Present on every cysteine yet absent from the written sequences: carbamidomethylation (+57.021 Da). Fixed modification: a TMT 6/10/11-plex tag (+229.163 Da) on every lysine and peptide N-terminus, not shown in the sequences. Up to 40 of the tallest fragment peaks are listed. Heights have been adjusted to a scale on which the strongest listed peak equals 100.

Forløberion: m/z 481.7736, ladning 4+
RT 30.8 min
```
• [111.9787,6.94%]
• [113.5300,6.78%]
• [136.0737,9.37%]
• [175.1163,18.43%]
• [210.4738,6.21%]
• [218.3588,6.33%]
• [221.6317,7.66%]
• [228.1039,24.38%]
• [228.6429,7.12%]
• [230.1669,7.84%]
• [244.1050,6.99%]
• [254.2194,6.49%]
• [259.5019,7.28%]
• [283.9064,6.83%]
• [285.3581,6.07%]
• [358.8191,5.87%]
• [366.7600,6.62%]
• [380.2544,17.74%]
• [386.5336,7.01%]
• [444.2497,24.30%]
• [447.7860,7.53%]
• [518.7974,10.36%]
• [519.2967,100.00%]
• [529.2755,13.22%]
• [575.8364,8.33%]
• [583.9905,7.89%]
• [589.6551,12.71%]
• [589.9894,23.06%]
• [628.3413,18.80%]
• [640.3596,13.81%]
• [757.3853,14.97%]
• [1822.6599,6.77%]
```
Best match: KATYDIEVNTRR
ID confidence: 90%
Modifications: only the fixed ones | Precursor error: -15.1 ppm | Explained intensity: 59% | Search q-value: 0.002 | Precursor neutral mass: 1923.065 Da
Fragment assignments: b5++ = 519.2967; y7++ = 444.2497; y5-NH3 = 628.3413; y1 = 175.1163; b3++ = 380.2544; y6-NH3 = 757.3853; b7++ = 640.3596; y4-NH3 = 529.2755; Imm-Y = 136.0737; b6++ = 575.8364; b11+++ = 583.9905; intact tag = 230.1669

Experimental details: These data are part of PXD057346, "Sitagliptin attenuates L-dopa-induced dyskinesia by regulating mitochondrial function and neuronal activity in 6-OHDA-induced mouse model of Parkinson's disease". The sample material stems from Mus musculus. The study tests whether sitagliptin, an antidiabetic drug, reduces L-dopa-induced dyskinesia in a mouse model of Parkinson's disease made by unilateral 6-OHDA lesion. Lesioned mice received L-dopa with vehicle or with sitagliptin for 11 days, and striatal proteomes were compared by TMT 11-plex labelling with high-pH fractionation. Sample conditions: run type: fraction series; material: striatum; mixed conditions: vehicle + L-dopa and sitagliptin + L-dopa; fraction: fraction 05. Digestion: trypsin. The instrument in this experiment was Orbitrap Exploris 240; ions were fragmented by HCD.